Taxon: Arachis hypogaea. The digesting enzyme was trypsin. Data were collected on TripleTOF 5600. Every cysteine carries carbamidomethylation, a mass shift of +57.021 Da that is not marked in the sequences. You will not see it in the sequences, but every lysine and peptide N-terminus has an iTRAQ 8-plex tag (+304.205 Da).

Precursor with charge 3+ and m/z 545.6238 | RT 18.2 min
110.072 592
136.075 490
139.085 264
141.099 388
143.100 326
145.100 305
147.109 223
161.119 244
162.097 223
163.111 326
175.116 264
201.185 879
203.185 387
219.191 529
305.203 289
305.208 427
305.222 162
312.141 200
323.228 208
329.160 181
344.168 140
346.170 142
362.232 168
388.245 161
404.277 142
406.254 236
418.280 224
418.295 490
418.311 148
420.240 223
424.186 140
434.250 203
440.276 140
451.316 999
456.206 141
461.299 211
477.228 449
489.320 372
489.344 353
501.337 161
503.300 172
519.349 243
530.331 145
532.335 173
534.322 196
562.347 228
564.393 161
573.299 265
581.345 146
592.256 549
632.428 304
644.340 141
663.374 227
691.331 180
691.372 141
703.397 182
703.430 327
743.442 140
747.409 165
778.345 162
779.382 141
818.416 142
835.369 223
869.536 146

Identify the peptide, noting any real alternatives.
IAVDPGSVDMGGGR [99%]

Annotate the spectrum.
y1 175.116, y4 346.170, y5 477.228, y6 592.256, y7 691.331, y8 778.345, y9 835.369, b1 418.295, b2 489.344, b4 703.430, y4-NH3 329.160, whole tag 305.208

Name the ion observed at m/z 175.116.
m/z 175.116, ion y1, the last residue (R), charge 1+.

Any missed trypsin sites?
No missed sites.

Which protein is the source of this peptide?
DEAD-box ATP-dependent RNA helicase (Ahy_B07g088496, A0A444YEL8), residues 527 to 540 (not unique: other genes encoding it, 1).

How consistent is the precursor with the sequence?
We calculate m/z 545.6206, so the error is +5.8 ppm.